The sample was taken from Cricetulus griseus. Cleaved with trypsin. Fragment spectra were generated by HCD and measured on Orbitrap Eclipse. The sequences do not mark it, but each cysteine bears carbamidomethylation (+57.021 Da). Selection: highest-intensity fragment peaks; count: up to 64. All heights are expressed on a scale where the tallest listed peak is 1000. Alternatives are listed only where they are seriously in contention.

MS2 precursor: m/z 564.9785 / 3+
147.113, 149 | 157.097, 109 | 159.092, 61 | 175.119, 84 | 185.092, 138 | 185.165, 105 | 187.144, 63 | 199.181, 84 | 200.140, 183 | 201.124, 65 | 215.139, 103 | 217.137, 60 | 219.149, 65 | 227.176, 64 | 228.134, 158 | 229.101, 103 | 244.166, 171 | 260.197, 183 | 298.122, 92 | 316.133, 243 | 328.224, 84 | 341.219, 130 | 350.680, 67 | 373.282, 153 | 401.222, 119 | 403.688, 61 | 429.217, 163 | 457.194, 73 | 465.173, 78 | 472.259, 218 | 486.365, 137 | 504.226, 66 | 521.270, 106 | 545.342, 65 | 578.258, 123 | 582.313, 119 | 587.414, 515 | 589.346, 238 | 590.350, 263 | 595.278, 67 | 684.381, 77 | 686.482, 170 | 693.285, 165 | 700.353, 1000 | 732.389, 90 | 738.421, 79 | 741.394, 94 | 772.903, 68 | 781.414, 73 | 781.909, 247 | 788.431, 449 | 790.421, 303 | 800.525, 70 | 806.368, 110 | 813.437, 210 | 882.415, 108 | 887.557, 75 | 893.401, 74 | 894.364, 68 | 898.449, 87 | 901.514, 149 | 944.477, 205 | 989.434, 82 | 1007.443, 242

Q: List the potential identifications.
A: IPDHDLDSNVTIILK
Match confidence: very high

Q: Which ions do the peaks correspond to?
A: y1 at 147.113, y3^2 at 187.144, y2 at 260.197, internal TII at 328.224, y3 at 373.282, b7^2 at 403.688, internal PDHD at 465.173, y4 at 486.365, b9^2 at 504.226, b5 at 578.258, y5 at 587.414, b11-H2O^2 at 595.278, y12^2 at 684.381, y6 at 686.482, internal PDHDLD at 693.285, y14-H2O^2 at 781.414, y14-NH3^2 at 781.909, y14^2 at 790.421, y7 at 800.525, b7 at 806.368, y8 at 887.557, b8 at 893.401, b9-H2O at 989.434, b9 at 1007.443